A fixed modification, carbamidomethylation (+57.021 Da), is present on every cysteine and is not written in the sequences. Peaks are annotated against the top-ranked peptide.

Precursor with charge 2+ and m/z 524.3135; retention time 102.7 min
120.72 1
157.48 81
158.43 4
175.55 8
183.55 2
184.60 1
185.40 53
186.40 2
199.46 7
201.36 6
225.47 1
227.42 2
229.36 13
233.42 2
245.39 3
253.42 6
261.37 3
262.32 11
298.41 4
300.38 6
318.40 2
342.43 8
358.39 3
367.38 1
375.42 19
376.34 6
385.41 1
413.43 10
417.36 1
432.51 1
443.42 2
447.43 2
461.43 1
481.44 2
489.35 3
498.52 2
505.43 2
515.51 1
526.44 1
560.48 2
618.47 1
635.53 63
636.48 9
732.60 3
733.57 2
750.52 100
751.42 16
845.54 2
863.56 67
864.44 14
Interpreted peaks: a2 = 157.48, b2 = 185.40, y2-NH3 = 245.39, y2 = 262.32, b3 = 298.41, y3-NH3 = 358.39, y3 = 375.42, y3 M+1 = 376.34, b4 = 413.43, y4-NH3 = 505.43, b5 = 526.44, y5 = 635.53, y5 M+1 = 636.48, y6-H2O = 732.60, y6 = 750.52, y6 M+1 = 751.42, y7 = 863.56, y7 M+1 = 864.44
Suggested sequence: ALIDLFLSR, 0.99
Molecular formula: C49H82N12O13
Calculated monoisotopic mass: 1046.6124 Da
Matched intensity: 82%
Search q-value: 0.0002
Measured neutral mass: 1046.612 Da
Order not shown by the fragments: A1-L2, S8-R9

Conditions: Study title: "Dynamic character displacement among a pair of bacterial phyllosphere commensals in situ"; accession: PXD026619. The study covers Rhizobium sp. Leaf68 and Sphingomonas sp. Leaf257. The proteins were cleaved with trypsin. The instrument in this experiment was Orbitrap Fusion; ions were fragmented by HCD. Fragment tolerance: 0.5 m/z.